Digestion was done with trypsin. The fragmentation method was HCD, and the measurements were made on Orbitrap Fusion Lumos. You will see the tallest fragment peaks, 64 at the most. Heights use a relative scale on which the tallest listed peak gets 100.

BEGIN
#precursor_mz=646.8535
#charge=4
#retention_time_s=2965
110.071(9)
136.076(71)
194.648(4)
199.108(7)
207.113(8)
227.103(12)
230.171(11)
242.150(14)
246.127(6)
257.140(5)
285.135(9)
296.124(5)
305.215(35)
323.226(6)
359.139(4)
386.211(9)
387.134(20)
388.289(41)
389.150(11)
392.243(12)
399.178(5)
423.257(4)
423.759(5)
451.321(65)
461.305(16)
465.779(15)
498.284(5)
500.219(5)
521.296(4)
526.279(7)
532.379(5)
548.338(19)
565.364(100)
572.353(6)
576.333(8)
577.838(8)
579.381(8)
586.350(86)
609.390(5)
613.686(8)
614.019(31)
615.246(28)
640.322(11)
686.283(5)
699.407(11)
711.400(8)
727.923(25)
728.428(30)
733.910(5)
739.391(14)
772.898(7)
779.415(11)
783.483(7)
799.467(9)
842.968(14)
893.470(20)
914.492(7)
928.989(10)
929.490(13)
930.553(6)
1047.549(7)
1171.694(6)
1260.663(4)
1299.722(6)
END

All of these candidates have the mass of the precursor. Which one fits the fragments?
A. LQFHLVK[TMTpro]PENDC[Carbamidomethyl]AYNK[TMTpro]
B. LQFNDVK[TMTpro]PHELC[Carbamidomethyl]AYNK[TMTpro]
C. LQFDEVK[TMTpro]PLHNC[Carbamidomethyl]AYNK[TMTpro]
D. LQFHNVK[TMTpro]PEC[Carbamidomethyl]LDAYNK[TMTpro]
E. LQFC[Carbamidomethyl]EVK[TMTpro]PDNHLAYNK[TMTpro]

D = LQFHNVK[TMTpro]PEC[Carbamidomethyl]LDAYNK[TMTpro].

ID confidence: almost certain
Interpreted peaks:
* 110.071 = imm H
* 136.076 = imm Y
* 199.108 = int. PE-CO
* 227.103 = int. PE
* 242.150 = b2
* 257.140 = int. FH-CO
* 285.135 = int. FH
* 305.215 = tag ion
* 387.134 = int. PEC[Carbamidomethyl]
* 389.150 = int. C[Carbamidomethyl]LD
* 399.178 = int. FHN
* 451.321 = y1
* 498.284 = a4
* 500.219 = int. PEC[Carbamidomethyl]L
* 526.279 = b4
* 532.379 = int. VK[TMTpro]
* 548.338 = y2-NH3
* 565.364 = y2
* 577.838 = b7-NH3(2+)
* 586.350 = b7(2+)
* 615.246 = int. PEC[Carbamidomethyl]LD
* 640.322 = b5
* 686.283 = int. PEC[Carbamidomethyl]LDA
* 711.400 = y3-NH3
* 728.428 = y3
* 739.391 = b6
* 779.415 = b10(2+)
* 783.483 = int. HNVK[TMTpro]
* 799.467 = y4
* 893.470 = b12(2+)
* 914.492 = y5
* 928.989 = b13(2+)
* 929.490 = b13(2+) 13C
* 1171.694 = b7